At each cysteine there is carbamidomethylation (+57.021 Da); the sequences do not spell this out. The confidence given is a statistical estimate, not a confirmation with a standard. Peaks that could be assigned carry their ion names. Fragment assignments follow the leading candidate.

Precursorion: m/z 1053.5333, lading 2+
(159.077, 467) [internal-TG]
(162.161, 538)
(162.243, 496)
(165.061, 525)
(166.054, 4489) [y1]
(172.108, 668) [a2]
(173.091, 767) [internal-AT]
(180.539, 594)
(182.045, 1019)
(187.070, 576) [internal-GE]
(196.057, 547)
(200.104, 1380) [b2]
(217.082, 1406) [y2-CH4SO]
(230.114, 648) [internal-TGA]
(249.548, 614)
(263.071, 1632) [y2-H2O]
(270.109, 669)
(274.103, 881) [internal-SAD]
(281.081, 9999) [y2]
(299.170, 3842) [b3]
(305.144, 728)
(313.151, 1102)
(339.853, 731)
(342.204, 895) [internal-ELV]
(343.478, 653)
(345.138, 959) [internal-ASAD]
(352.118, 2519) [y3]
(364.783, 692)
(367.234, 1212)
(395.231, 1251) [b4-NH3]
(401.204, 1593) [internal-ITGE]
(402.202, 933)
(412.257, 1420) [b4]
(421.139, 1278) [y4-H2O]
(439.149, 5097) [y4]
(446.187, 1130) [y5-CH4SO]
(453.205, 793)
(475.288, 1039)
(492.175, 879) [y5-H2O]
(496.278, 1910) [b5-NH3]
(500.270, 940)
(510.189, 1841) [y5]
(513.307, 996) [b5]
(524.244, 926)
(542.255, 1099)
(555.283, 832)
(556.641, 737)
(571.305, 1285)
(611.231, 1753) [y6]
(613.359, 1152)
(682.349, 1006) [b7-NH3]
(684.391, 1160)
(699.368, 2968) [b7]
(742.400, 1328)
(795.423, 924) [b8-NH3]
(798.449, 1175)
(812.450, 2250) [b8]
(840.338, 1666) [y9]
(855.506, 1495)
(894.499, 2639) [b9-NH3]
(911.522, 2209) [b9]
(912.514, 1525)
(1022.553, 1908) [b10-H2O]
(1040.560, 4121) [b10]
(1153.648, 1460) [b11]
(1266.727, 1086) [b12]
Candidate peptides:
1. QAVITGELVEIITGATASADM[Oxidation], probability 99%
Mods: oxidation on M21
Monoisotopic mass: 2105.0562 Da
Bond coverage: 16 of 20
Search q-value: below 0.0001
Protein: ATP synthase subunit gamma (FUG_LOCUS477332, A0A2H3FVI6)
Location: 281-301
Species: Gibberella zeae
Order not shown by the fragments: Q1-A2, G6-E7, T13-A15

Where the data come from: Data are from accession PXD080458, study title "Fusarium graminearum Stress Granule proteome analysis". This sample is of Fusarium graminearum origin. Experimental condition: extract: stress granule-enriched fraction. Digestion protease: trypsin. These spectra were measured on Q Exactive.